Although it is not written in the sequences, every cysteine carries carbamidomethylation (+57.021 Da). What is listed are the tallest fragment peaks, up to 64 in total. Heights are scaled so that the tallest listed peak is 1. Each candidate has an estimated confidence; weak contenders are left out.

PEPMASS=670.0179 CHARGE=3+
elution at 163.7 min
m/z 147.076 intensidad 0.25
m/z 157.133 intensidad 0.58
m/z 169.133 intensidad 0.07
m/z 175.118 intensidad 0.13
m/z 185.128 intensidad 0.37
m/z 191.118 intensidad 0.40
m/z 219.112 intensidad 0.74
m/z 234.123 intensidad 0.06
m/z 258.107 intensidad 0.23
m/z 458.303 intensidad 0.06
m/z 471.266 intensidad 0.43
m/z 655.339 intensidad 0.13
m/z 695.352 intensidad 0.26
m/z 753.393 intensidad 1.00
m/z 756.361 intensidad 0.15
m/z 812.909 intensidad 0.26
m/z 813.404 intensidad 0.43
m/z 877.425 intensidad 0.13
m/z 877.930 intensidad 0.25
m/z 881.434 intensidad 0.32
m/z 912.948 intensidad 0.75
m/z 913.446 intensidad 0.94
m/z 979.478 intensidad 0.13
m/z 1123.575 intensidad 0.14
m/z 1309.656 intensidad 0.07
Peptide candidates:
1. FAVGQPVSVELWSHPQAR (0.90)
Formula: C92H138N26O25 | Monoisotopic mass: 2007.0326 Da | Matched intensity: 42% | Bond coverage: 7 of 17 | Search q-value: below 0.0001 | Protein: RND membrane fusion protein (PP_1516, Q88MQ4) | Protein positions: 217-234 | Species: Pseudomonas putida | Measured neutral mass: 2007.032 Da
Ion assignments: [(175.118, "y1"), (191.118, "a2"), (219.112, "b2"), (471.266, "y4"), (655.339, "y11^2"), (695.352, "y6"), (753.393, "y13^2"), (881.434, "y7"), (1309.656, "y11")]

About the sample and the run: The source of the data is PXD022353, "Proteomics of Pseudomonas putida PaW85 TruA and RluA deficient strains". This sample is of Pseudomonas putida KT2440 origin. Recorded for this sample: strain: PaW85 (KT2440 isogenic); material: whole cells; genotype: wild type; medium: M9 glucose + casamino acids; time: mid-log phase. Enzyme used for proteolysis: trypsin. Which instrument? LTQ Orbitrap XL.